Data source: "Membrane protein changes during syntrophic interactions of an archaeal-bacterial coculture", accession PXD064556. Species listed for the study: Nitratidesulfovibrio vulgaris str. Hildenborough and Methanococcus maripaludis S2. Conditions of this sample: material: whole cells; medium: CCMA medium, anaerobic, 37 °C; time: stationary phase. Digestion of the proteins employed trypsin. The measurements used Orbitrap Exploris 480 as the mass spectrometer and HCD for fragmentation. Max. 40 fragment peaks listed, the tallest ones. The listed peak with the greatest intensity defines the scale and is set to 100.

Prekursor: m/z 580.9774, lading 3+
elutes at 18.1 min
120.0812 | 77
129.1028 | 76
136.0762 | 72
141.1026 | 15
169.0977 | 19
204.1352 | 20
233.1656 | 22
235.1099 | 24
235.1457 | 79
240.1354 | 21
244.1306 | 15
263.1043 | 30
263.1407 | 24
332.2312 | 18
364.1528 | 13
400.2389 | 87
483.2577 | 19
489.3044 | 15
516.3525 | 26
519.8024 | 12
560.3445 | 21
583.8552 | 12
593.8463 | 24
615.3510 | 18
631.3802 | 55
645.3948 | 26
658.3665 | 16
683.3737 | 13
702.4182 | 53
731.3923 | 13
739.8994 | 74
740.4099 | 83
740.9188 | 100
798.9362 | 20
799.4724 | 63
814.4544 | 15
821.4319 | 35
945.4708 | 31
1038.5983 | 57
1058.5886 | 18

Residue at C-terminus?
The residue is lysine (K).

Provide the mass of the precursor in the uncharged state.
Take the m/z, subtract 1.00728, multiply what remains by 3, and you get 1739.910 Da.

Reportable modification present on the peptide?
No.

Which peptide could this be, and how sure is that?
{"VYYEKDANLEALKGK": "good, 90%"}

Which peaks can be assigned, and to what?
y1-H2O 129.1028 | imm Y 136.0762 | y2 204.1352 | a2 235.1457 | b2 263.1407 | y3 332.2312 | y5 516.3525 | y11 2+ 593.8463 | y6 645.3948 | y12 2+ 658.3665 | y13-NH3 2+ 731.3923 | y13 2+ 739.8994 | y14 2+ 821.4319 | y10 1058.5886

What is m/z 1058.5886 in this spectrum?
m/z 1058.5886 is due to y10, that is, the last 10 residues (DANLEALKGK), charge 1+.